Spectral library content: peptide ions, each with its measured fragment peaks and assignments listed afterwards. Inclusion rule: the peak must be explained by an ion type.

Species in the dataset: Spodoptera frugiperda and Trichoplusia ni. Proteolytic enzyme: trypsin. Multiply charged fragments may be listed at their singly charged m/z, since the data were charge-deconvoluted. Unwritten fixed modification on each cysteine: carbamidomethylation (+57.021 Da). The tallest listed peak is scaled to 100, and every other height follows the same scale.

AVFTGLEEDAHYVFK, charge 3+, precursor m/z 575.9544
120.081 54 F immonium
143.118 100 a2
147.113 14 y1
171.113 44 b2
294.183 26 y2
300.156 15 internal GLE
556.315 17 y4
879.436 34 y7
1008.477 49 y8
1137.530 62 y9
1307.632 28 y11
1308.627 30 y11+i
1408.677 47 y12
Assignment confidence: 99%

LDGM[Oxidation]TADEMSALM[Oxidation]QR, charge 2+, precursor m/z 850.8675
175.120 21 y1
205.064 15 internal GM[Oxidation]
229.119 20 b2
286.139 54 b3
303.178 23 y2
306.112 5 internal GM[Oxidation]T
320.091 10 internal DGM[Oxidation]
386.214 16 y3-CH4SO
433.179 20 b4
450.212 32 y3
499.301 8 y4-CH4SO
563.299 21 y4
570.340 17 y5-CH4SO
634.336 27 y5
721.367 68 y6
788.412 42 y7-CH4SO
917.449 49 y8-CH4SO
963.432 7 y8-H2O
981.447 39 y8
1032.478 84 y9-CH4SO
1096.475 100 y9
1103.512 95 y10-CH4SO
1167.522 37 y10
1204.562 91 y11-CH4SO
1250.559 8 y11-H2O
1268.554 67 y11
Assignment confidence: 99%

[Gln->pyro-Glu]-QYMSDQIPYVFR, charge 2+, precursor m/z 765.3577
120.081 1 F immonium
175.119 5 y1
191.086 1 internal MS-CO
203.066 3 internal SD
219.079 1 internal MS
233.127 1 internal PY-CO
244.092 2 internal DQ
261.122 3 internal PY
305.161 1 y2-NH3
316.097 1 internal MSD-H2O
322.187 7 y2
331.124 8 internal SDQ
334.107 1 internal MSD
360.194 1 internal PYV
378.149 1 a3
406.143 18 b3
421.258 1 y3
462.169 3 internal MSDQ
475.167 3 b4-H2O
493.177 5 b4
584.316 2 y4
590.193 4 b5-H2O
608.208 4 b5
664.346 4 y5-NH3
681.373 100 y5
718.253 1 b6-H2O
794.458 14 y6
849.348 2 b7
905.482 3 y7-NH3
922.513 9 y7
1037.555 6 y8
1124.577 11 y9
Assignment confidence: 99%

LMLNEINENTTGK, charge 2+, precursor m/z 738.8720
129.102 8 y1-H2O
147.113 5 y1
200.142 5 internal LN-CO
204.135 11 y2
217.137 100 a2
228.135 23 internal LN
244.094 24 internal NE
245.133 66 b2
305.183 10 y3
357.177 24 internal LNE
406.230 7 y4
520.275 12 y5
649.309 6 y6
730.366 9 prec-NH3²⁺
763.358 95 y7
876.439 57 y8
1005.487 58 y9
1119.530 85 y10
Assignment confidence: 99%

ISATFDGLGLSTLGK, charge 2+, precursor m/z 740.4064
120.081 15 F immonium
129.102 4 y1-H2O
147.113 10 y1
173.092 11 internal AT
173.128 23 a2
183.113 32 b2-H2O
186.124 4 y2-H2O
201.124 26 b2
204.135 30 y2
242.113 12 internal SAT-H2O
254.150 31 b3-H2O
260.124 6 internal SAT
317.217 15 y3
355.197 10 b4-H2O
364.153 9 internal TFD
373.208 13 b4
418.268 18 y4
505.297 39 y5
618.385 15 y6
675.404 82 y7
788.488 13 y8
845.512 82 y9
942.524 4 y10-H2O
960.535 100 y10
1107.607 88 y11
1208.653 48 y12
1261.679 7 y13-H2O
1279.690 33 y13
1366.727 40 y14
Assignment confidence: 99%